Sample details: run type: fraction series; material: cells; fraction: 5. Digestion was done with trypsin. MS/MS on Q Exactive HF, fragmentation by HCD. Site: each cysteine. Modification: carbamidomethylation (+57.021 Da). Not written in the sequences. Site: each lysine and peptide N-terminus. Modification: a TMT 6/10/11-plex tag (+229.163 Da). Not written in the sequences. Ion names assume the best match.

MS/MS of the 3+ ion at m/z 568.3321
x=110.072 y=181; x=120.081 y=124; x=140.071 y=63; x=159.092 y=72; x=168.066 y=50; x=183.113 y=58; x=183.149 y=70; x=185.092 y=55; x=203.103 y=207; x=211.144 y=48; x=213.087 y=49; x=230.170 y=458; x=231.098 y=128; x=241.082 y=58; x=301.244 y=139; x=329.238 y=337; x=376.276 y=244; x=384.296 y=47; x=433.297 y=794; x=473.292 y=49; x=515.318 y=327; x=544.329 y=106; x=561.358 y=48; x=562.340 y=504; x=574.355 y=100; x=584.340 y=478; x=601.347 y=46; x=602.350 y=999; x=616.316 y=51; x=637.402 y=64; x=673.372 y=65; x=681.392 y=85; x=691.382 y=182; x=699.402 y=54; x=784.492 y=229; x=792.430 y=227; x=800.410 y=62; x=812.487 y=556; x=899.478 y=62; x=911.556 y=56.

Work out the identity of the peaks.
y1: 376.276
y2: 433.297
y3: 562.340
y4: 691.382
y5: 792.430
b1: 329.238
b2: 515.318
b3: 602.350
b4: 699.402
b5: 812.487
b6: 911.556
y3-H2O: 544.329
y4-H2O: 673.372
b3-H2O: 584.340
b4-H2O: 681.392
a1: 301.244
a3: 574.355
a5: 784.492
internal PL-CO: 183.149
internal SP: 185.092
internal TE-CO: 203.103
internal PL: 211.144
internal TE-H2O: 213.087
internal TE: 231.098
imm(W): 159.092
whole tag: 230.170

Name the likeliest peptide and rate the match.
{"VWSPLVTEEGK": 0.99}